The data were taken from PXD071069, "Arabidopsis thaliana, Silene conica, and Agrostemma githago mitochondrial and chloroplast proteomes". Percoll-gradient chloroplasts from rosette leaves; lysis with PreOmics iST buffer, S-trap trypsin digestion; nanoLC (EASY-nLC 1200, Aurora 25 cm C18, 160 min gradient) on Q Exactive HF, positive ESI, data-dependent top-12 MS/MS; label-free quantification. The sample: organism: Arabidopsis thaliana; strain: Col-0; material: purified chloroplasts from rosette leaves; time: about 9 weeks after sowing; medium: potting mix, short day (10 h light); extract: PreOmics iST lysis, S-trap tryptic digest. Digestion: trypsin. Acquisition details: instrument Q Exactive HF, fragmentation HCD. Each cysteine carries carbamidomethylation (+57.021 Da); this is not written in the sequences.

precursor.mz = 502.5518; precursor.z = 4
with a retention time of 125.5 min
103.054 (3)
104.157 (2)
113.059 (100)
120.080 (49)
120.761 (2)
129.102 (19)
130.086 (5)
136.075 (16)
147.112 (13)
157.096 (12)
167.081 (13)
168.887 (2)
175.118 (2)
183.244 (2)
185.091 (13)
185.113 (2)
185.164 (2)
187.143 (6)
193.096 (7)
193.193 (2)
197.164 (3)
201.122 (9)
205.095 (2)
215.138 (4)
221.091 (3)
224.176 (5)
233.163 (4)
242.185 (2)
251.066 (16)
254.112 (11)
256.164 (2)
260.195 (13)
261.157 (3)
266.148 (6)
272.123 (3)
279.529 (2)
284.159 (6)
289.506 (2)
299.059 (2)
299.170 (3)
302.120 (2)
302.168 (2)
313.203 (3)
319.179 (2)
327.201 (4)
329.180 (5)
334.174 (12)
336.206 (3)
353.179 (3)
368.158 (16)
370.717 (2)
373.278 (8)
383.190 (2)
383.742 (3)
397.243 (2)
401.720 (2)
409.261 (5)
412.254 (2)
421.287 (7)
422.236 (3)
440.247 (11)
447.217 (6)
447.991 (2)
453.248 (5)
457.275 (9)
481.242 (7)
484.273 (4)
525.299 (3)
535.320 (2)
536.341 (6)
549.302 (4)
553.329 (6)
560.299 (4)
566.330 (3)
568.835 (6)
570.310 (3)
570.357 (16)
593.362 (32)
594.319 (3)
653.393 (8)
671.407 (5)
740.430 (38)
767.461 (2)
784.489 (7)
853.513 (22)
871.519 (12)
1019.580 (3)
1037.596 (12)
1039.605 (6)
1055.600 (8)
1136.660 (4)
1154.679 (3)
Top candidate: KITNLTLSPSVIFGYLLK (firm, 99%)
Modified residues: none
Molecular formula: C96H159N21O25
Calculated monoisotopic mass: 2006.1816 Da
Precursor error: -1.7 ppm
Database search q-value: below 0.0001
Protein: Photosystem II CP43 reaction center protein (psbC, P56778)
Location: 198-215
Neutral mass: 2006.178 Da
Residues the ladder does not order: K1-I2, T3-N4
Interpreted peaks: 120.08 imm F | 129.10 y1-18 | 130.09 y1-17 | 136.08 imm Y | 147.11 y1 | 157.10 internal SP-28 | 167.08 internal SP-18 | 185.09 internal SP | 187.14 y3^2 | 193.10 internal GY-28 | 201.12 internal LS | 205.10 internal FG | 215.14 internal IT | 221.09 internal GY | 224.18 b2-18 | 233.16 internal IF-28 | 242.19 b2 | 254.11 internal SPS-18 | 260.20 y2 | 261.16 internal IF | 266.15 internal PSV-18 | 272.12 internal SPS | 284.16 internal PSV | 302.17 internal TLS | 327.20 b6-18^2 | 329.18 internal ITN | 334.17 internal GYL | 336.21 b6^2 | 368.16 internal FGY | 370.72 y6^2 | 373.28 y3 | 383.74 b7-18^2 | 397.24 internal PSVI | 440.25 b4-17 | 457.28 b4 | 481.24 internal IFGY | 536.34 y4 | 553.33 b5-17 | 568.84 y10^2 | 570.36 b5 | 593.36 y5 | 653.39 b6-18 | 671.41 b6 | 740.43 y6 | 767.46 b7-17 | 784.49 b7 | 853.51 y7 | 871.52 b8 | 1037.60 b10-18 | 1039.61 y9 | 1055.60 b10 | 1136.66 y10 | 1154.68 b11